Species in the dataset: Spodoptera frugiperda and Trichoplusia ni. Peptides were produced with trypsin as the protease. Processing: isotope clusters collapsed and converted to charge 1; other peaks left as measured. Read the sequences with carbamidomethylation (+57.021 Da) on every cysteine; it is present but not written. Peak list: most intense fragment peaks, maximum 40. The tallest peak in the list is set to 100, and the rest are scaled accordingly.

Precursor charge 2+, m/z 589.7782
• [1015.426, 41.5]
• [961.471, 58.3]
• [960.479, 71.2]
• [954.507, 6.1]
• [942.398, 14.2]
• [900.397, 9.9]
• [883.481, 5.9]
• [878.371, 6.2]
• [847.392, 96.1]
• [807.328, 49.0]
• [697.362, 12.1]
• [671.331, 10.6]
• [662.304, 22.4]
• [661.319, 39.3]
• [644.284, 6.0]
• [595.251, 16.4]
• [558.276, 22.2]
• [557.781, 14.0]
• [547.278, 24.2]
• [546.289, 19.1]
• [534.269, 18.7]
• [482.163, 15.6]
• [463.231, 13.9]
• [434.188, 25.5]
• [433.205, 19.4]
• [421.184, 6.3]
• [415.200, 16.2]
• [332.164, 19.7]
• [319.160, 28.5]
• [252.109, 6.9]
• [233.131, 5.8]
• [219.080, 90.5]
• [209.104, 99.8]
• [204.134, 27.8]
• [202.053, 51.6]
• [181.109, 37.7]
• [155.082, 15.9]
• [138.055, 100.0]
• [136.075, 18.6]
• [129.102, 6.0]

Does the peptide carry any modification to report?
Yes. The peptide carries the following: oxidation on M2.

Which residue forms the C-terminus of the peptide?
Lysine (K)

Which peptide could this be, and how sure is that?
AM[Oxidation]LWDLNDGK (99%)

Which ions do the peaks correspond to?
847.392  y7
219.080  b2
960.479  y8
1015.426  b9-NH3
661.319  y6
319.160  y3
204.134  y2
332.164  b3
433.205  y4
546.289  y5
415.200  int(LWD)
155.082  b2-CH4SO
557.781  p-CH4SO++
644.284  y6-NH3
129.102  y1-H2O

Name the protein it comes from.
Small ribosomal subunit protein RACK1 (LOC118272196, A0A2H1WAA4, Spodoptera frugiperda), residues 216 to 225.

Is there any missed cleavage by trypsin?
No site was missed.